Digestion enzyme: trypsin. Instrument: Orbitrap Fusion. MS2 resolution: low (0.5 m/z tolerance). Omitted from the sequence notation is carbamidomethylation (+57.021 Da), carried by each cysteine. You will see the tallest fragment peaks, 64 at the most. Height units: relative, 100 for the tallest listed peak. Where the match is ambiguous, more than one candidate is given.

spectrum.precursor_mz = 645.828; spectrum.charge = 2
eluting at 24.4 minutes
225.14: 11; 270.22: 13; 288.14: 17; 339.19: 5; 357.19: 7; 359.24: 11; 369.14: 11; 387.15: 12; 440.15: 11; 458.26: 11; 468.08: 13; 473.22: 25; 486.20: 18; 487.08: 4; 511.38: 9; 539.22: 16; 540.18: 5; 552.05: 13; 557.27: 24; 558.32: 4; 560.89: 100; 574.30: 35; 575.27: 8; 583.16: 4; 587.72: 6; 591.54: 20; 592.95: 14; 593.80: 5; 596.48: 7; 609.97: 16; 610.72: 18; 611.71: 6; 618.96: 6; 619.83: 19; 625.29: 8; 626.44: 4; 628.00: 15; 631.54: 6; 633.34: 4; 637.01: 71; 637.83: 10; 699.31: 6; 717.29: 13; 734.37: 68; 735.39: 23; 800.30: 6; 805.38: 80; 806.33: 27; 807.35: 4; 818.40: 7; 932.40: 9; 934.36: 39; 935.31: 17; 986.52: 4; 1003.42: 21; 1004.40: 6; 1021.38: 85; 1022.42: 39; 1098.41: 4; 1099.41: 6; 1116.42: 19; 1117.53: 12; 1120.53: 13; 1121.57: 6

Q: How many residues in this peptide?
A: 12 residues.

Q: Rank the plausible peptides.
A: VAVSEACTNALR 99%

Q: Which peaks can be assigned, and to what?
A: 270.22 b3, 288.14 y2, 339.19 b4-H2O, 357.19 b4, 359.24 y3, 458.26 a5, 468.08 b5-H2O or y8++, 473.22 y4, 486.20 b5, 487.08 b5 13C, 511.38 y9++, 539.22 b6-H2O, 540.18 b6-H2O 13C, 557.27 b6, 558.32 b6 13C, 560.89 y10++, 574.30 y5, 575.27 y5 13C, 596.48 y11++, 637.01 prec-H2O++, 699.31 b7-H2O, 717.29 b7, 734.37 y6, 735.39 y6 13C, 800.30 b8-H2O, 805.38 y7, 806.33 y7 13C, 818.40 b8, 932.40 b9, 934.36 y8, 935.31 y8 13C, 986.52 b10-NH3, 1003.42 b10, 1021.38 y9, 1022.42 y9 13C, 1098.41 b11-H2O, 1099.41 b11-NH3, 1116.42 b11, 1117.53 b11 13C, 1120.53 y10, 1121.57 y10 13C

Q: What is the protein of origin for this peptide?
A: ATP-binding protein (B2M23_11785, A0AAC9QUU1), residues 54 to 65 (not unique: other genes encoding it, 1).

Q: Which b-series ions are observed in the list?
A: b3, b4, b5, b6, b7, b8, b9, b10 and b11.